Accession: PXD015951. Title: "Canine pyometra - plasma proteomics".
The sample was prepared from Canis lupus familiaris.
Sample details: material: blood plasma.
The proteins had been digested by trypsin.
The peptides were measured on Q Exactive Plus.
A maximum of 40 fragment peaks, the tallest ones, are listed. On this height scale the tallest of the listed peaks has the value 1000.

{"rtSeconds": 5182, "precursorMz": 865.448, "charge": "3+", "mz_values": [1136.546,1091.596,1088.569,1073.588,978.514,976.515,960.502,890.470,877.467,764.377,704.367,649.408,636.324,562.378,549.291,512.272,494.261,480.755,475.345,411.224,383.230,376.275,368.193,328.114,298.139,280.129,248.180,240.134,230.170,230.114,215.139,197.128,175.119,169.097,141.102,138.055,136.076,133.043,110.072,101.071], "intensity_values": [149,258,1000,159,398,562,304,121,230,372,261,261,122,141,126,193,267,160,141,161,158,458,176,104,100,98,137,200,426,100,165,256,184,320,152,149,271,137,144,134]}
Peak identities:
y1 +K(tmt) 376.275
y2 +V 475.345
y3 +S 562.378
y4 +S 649.408
y7 +PDD 976.515
y8 +C(cam) 1136.546
b3 +(tmt)-TMS 549.291
b4 +S 636.324
b5 +Q 764.377
b6 +L 877.467
b7 +T 978.514
b8 +L 1091.596
b7-18 960.502
b8-18 1073.588
PAA internal 240.134
PDD internal 328.114
PAAQ internal 368.193
TLPA internal 383.230
Imm-Q 101.071
Imm-C(cam) 133.043
intact tag 230.170
Top hit: (tmt)-TMSSQLTLPAAQC(cam)PDDSSVK(tmt)
Estimated probability: 0.99
Matched intensity: 54%
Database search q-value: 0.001
Measured neutral mass: 2593.322 Da